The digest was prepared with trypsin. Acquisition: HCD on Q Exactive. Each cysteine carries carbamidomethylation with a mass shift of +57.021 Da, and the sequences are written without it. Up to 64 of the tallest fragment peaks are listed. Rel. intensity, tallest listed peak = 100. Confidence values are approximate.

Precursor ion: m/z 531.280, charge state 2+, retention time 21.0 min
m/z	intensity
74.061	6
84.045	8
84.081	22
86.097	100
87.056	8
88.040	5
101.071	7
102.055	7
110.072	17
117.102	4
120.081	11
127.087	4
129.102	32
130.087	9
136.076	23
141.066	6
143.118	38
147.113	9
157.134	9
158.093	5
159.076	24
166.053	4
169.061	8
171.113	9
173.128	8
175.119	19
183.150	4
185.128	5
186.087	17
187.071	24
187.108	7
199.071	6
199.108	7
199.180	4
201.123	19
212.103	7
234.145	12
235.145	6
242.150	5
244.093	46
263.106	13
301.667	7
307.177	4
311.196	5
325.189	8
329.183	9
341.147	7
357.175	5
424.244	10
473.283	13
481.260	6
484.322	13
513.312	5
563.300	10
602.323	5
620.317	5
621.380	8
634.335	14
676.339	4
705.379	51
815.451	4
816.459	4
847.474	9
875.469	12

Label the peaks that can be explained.
147.113 is y1 +K | 234.145 is y2 +S | 563.300 is y5 +SEL | 634.335 is y6 +A | 705.379 is y7 +A | 187.071 is b2 +DA | 244.093 is b3 +G | 357.175 is b4 +I | 129.102 is y1-H2O | 130.087 is y1-NH3 | 169.061 is b2-H2O | 88.040 is a1 | 159.076 is a2 | 329.183 is a4 | 143.118 is internal GI-CO | 157.134 is internal IA-CO | 171.113 is internal GI | 173.128 is internal LS-CO | 185.128 is internal IA | 201.123 is internal LS | 242.150 is internal AGI | 84.045 is imm E-H2O | 84.081 is imm K-NH3 | 86.097 is imm L/I | 102.055 is imm E

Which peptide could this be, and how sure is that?
DAGIAASELSK - almost certain